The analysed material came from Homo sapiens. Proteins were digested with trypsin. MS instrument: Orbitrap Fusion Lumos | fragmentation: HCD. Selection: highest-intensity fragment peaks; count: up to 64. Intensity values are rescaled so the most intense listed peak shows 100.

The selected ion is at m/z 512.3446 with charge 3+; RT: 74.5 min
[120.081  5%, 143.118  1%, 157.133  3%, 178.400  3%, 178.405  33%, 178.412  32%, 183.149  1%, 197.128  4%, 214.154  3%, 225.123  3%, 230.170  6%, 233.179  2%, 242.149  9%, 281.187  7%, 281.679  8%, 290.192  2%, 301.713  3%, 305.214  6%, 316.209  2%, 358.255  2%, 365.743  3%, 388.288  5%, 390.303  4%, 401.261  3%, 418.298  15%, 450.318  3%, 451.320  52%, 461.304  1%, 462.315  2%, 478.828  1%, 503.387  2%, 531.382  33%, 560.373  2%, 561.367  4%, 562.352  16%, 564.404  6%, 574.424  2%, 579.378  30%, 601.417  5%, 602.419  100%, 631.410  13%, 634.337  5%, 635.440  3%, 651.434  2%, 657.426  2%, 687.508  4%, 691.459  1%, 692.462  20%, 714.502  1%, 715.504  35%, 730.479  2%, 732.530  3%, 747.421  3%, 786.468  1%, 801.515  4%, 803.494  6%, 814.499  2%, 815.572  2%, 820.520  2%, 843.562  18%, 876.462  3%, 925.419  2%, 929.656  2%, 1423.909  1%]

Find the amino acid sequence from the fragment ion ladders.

The uncharged mass of the precursor at m/z 512.3446 (3+) is 1534.012 Da.

Take water plus a proton (19.018) as the start and read the y series from the C-terminus:
y1 451.320: +432.302 = K(+304.21)
y2 579.378: +128.058 = Q
y3 692.462: +113.084 = L/I
y4 820.520: +128.058 = Q
Step from the last y ion to MH+: 714.50 = a gap of unknown composition

The b series goes from the N-terminus, and its starting value is a proton (1.007):
b1 418.298: +417.291 = L/I with the terminal +304.21
b2 531.382: +113.084 = L/I
b3 602.419: +71.037 = A
b4 715.504: +113.085 = L/I
b5 843.562: +128.058 = Q
Subtract the last b ion from the whole peptide (MH+, less water): 673.45 = a gap of unknown composition

The matched peptide reads (tmtpro)-LLALQLQK(tmtpro) and has a calculated mass of 1534.010 Da. The mass differences alone cannot distinguish L from I.

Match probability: 99%
Ions assigned: internal LQ-CO at 214.154; internal LQ at 242.149; y2-NH3++ at 281.679; y2++ at 290.192; cleaved tag at 305.214; a1 at 390.303; b1 at 418.298; y1 at 451.320; a2 at 503.387; b2 at 531.382; y2-H2O at 561.367; y2-NH3 at 562.352; a3 at 574.424; y2 at 579.378; b3 at 602.419; a4 at 687.508; y3 at 692.462; b4 at 715.504; y4-NH3 at 803.494; a5 at 815.572; y4 at 820.520; b5 at 843.562